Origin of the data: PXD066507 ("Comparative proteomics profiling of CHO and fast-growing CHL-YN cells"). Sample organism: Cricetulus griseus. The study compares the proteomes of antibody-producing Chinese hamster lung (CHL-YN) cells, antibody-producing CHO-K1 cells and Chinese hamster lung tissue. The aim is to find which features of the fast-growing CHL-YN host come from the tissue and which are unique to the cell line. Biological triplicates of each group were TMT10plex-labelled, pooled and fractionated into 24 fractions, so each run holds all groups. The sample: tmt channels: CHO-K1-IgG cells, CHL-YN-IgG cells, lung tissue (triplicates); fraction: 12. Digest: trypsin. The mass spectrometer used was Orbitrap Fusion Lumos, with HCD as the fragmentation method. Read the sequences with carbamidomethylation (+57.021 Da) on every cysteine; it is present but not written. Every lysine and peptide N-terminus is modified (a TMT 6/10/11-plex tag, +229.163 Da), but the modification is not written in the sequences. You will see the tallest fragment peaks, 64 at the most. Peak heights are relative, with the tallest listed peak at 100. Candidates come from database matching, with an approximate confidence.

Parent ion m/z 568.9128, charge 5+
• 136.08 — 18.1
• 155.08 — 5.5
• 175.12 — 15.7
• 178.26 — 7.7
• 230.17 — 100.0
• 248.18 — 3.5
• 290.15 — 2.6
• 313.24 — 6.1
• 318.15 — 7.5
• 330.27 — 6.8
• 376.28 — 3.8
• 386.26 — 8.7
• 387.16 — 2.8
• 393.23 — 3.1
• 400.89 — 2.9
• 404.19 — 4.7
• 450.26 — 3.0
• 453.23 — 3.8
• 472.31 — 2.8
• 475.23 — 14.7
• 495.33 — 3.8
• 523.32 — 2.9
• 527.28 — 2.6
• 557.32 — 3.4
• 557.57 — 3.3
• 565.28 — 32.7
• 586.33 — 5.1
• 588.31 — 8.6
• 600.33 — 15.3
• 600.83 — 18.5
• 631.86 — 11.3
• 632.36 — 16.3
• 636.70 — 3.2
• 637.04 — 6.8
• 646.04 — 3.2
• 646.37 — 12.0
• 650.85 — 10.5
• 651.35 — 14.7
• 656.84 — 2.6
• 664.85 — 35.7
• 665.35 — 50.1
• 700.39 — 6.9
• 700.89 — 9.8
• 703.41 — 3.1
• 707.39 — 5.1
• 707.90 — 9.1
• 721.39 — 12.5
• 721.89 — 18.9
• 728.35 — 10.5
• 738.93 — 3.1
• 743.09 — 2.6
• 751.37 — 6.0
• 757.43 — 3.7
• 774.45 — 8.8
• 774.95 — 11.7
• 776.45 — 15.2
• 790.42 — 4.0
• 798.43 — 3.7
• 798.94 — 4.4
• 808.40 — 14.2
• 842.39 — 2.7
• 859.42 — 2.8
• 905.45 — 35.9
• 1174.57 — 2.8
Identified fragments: {"intact tag": 230.17, "b(7) 2+ isotope": 665.35, "y(8)": 905.45, "b(7) 2+": 664.85, "b(3)": 565.28, "b(8) 2+ isotope": 721.89, "b(6) 2+ isotope": 600.83, "Imm-Y": 136.08, "y(9) 2+ isotope": 632.36, "y(1)": 175.12, "b(6) 2+": 600.33, "y(4)": 475.23, "y(7)": 808.40, "b(8) 2+": 721.39, "y(9) 2+": 631.86, "b(4)": 728.35, "y(10) 2+ isotope": 700.89, "y(5)": 588.31, "internal PGY": 318.15, "y(10) 2+": 700.39, "y(6)": 751.37, "y(3)": 404.19, "y(8) 2+": 453.23, "b(10) 3+": 646.04, "b(1)": 393.23, "b(2)": 450.26, "y(3)-NH3": 387.16, "b(5)": 842.39, "y(2)": 290.15}
Peptide: YGDYNKEIHKPGYLANDR
ID confidence: firm, 99%
Other candidates: nothing close
PTMs: only the fixed ones
Precursor mass error: +1.8 ppm
Backbone bonds with an ion: 17 of 17
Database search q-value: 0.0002
Stretches of unproven order: none